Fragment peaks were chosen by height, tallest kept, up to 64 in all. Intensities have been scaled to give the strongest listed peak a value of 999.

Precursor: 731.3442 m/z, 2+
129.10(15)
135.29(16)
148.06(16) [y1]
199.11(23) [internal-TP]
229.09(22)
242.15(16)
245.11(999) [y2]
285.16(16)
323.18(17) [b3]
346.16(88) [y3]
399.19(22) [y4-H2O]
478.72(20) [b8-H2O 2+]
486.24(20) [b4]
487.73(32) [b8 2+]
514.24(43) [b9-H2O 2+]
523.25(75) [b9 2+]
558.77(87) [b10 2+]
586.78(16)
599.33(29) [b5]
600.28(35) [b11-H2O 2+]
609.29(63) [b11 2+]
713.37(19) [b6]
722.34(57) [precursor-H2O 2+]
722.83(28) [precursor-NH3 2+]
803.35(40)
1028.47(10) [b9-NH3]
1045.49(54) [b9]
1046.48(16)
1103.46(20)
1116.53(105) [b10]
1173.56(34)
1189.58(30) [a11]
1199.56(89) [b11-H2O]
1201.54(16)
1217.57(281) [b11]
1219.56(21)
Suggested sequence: KGHYLNC[Carbamidomethyl]TAATPE
P(correct): 99%
Next best: none
Chemical formula: C62H96N18O21S | Explained intensity: 90% | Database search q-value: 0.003 | Observed mass: 1460.674 Da | Stretches of unproven order: K1-H3, C7-T8

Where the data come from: Protease: trypsin. Instrument: Q Exactive (fragmentation by HCD).